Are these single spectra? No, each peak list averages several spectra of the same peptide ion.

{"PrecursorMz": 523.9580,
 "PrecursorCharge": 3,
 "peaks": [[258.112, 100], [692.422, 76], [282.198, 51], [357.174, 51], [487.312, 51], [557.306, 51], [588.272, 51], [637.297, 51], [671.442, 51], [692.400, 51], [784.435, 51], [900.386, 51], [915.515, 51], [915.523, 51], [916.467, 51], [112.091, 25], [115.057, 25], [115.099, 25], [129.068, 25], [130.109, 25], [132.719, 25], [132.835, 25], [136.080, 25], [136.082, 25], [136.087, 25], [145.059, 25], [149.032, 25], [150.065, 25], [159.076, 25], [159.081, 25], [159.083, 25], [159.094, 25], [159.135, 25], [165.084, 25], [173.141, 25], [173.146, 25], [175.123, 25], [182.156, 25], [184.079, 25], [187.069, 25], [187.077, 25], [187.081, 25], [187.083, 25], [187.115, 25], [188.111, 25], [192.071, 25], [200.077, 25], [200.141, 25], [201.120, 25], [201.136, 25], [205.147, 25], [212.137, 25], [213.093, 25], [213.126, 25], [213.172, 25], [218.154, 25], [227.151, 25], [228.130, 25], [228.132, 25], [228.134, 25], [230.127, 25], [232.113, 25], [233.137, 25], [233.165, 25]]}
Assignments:
175.123,y1 +R
487.312,y4 +AQL
671.442,y6 +AL
915.515,y8 +ED
692.400,y13(2+)
187.069,b2 +DA
258.112,b3 +A
357.174,b4 +V
784.435,b8
136.087,y2-NH3(2+)
159.076,a2
230.127,a3
112.091,imm(R-NH3)
Proposed peptide: DAAVVAKEDALAQLR (99%)
Modified residues: none | Molecular formula: C67H116N20O23 | Backbone bonds with an ion: 8 of 14 | Residues the ladder does not order: D1-A2, V5-K7, A10-L11, A12-L14

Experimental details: The specimen is from Zea mays. Fragmented using CID.